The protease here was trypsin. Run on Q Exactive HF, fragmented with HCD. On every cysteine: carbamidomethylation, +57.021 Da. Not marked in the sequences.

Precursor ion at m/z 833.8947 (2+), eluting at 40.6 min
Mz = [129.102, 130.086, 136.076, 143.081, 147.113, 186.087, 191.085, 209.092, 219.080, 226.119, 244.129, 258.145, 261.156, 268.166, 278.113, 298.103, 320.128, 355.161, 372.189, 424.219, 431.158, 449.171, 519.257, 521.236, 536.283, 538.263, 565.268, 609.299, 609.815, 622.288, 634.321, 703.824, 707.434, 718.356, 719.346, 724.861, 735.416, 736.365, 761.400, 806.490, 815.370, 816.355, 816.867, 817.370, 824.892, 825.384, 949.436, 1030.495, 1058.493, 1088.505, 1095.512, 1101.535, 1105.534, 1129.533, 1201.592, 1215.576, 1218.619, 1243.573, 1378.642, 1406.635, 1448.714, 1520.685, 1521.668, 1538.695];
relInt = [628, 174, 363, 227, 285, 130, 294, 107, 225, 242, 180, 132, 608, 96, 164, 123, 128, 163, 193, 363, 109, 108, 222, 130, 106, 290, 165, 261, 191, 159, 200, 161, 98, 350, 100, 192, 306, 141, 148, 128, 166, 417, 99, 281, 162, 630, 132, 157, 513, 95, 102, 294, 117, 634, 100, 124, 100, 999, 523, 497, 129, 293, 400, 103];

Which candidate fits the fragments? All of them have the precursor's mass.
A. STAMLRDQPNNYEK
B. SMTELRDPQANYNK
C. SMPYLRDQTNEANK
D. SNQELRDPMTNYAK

SMTELRDPQANYNK, choice B. Matches among the b and y ions: 2 for A, 23 for B, 9 for C and 3 for D.

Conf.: confident
Fragment assignments:
| m/z | ion |
|---|---|
| 129.102 | y1-H2O+ |
| 130.086 | y1-NH3+ |
| 136.076 | immonium Y |
| 147.113 | y1+ |
| 186.087 | int AN |
| 191.085 | a2+ |
| 219.080 | b2+ |
| 226.119 | int PQ |
| 244.129 | y2-NH3+ |
| 261.156 | y2+ |
| 278.113 | int NY |
| 320.128 | b3+ |
| 424.219 | y3+ |
| 431.158 | b4-H2O+ |
| 449.171 | b4+ |
| 521.236 | y4-NH3+ |
| 538.263 | y4+ |
| 565.268 | b10++ |
| 609.299 | y5+ |
| 609.815 | y10++ |
| 622.288 | b11++ |
| 703.824 | b12++ |
| 718.356 | b6+ |
| 724.861 | y12++ |
| 815.370 | b7-H2O+ |
| 816.355 | b7-NH3+ |
| 824.892 | precursor-H2O++ |
| 825.384 | precursor-NH3++ |
| 949.436 | y8+ |
| 1030.495 | a9+ |
| 1058.493 | b9+ |
| 1088.505 | y9-NH3+ |
| 1101.535 | a10+ |
| 1105.534 | y9+ |
| 1129.533 | b10+ |
| 1201.592 | y10-NH3+ |
| 1215.576 | a11+ |
| 1218.619 | y10+ |
| 1243.573 | b11+ |
| 1378.642 | a12+ |
| 1406.635 | b12+ |
| 1448.714 | y12+ |
| 1520.685 | b13+ |